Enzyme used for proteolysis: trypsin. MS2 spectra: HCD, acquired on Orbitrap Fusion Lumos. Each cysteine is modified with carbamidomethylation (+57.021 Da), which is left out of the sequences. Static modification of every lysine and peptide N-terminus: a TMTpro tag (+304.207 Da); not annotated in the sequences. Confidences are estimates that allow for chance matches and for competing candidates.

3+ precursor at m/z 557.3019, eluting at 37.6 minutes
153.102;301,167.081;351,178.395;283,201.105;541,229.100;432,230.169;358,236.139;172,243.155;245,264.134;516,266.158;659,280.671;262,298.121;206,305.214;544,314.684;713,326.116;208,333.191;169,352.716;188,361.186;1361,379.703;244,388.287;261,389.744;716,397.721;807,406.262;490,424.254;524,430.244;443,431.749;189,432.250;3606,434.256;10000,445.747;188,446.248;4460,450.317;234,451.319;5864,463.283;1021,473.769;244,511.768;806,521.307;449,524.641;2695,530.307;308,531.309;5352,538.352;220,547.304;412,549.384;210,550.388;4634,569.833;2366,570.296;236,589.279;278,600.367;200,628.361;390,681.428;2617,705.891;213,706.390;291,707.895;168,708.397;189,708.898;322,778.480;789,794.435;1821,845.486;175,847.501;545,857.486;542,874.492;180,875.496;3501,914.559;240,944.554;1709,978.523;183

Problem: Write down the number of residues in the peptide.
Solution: Number of residues: 9.

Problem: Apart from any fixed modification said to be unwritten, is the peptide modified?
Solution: Yes, it carries phosphorylation on S5.

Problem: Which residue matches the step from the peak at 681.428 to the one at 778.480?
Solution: Between the peaks lies a gap of 97.052, matching proline (P), for which the residue mass is 97.053.

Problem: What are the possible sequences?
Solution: EPPPS(+79.97)PMVK
Chance of being right: 0.99

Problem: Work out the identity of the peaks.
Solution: 201.105 = int. PM-CO, 229.100 = int. PM, 305.214 = tag ion, 389.744 = y(4)²⁺, 406.262 = a(1), 424.254 = y(5)-H3PO4²⁺, 434.256 = b(1), 451.319 = y(1), 521.307 = y(7)-H3PO4²⁺, 524.641 = precursor-H3PO4³⁺, 531.309 = b(2), 550.388 = y(2), 569.833 = y(8)-H3PO4²⁺, 570.296 = y(7)²⁺, 600.367 = a(3), 628.361 = b(3), 681.428 = y(3), 778.480 = y(4), 794.435 = b(5)-H3PO4, 847.501 = y(5)-H3PO4, 944.554 = y(6)-H3PO4

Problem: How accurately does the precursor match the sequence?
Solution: Calculated m/z 557.3009 implies an error of +1.9 ppm.